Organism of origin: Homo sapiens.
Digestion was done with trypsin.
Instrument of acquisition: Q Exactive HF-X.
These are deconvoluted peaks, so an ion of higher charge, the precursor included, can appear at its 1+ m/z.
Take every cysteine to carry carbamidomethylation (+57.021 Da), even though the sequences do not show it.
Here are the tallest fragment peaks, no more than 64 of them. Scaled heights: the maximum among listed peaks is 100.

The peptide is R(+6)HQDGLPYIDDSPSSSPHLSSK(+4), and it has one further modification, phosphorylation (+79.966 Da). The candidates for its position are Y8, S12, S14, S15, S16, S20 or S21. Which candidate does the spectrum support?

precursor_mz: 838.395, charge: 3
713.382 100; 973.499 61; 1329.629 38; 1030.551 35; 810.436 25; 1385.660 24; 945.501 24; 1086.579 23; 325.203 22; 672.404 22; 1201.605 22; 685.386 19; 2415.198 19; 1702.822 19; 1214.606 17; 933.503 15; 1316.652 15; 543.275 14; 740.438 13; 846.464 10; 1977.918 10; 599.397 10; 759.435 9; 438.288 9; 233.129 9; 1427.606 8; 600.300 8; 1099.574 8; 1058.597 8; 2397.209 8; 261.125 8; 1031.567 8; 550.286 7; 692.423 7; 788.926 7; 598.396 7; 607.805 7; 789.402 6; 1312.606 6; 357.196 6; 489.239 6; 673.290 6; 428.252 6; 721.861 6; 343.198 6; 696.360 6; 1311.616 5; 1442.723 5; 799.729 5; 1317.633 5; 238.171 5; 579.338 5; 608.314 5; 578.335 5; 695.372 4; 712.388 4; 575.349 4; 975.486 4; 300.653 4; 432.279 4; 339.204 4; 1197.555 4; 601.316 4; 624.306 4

With the modification at S12, the peptide reads R(+6)HQDGLPYIDDS(ph)PSSSPHLSSK(+4). ion(s): y9 at 933.503 and y10 at 1030.551 | fits: S12 | does not fit: S14. y8 at 846.464, y9 at 933.503 and y10 at 1030.551 can be explained by S12 but not by S15. There is a fit between b8 at 973.499, b9 at 1086.579 and b10 at 1201.605 and S12, and none between b8 at 973.499, b9 at 1086.579 and b10 at 1201.605 and Y8.

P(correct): 0.99
Peak labels: internal PY-CO 233.129, y2 238.171, internal PY 261.125, b5++ 300.653, y3 325.203, b6++ 357.196, b3 428.252, y4 438.288, internal PYID 489.239, b4 543.275, y11-H3PO4++ 550.286, y5 575.349, b5 600.300, b10++ 601.316, y12-H3PO4++ 607.805, y6 672.404, a6 685.386, b6-H2O 695.372, b6-NH3 696.360, b6 713.382, y14-H3PO4++ 721.861, y7 759.435, b7 810.436, y8 846.464, y9 933.503, a8 945.501, b8 973.499, y10 1030.551, a9 1058.597, b9 1086.579, y11-H3PO4 1099.574, y11 1197.555, b10 1201.605, y12-H3PO4 1214.606, b11 1316.652, y13-H3PO4 1329.629, b12-H3PO4 1385.660, y13 1427.606, y14-H3PO4 1442.723, y16-H3PO4 1702.822, b18-H3PO4 1977.918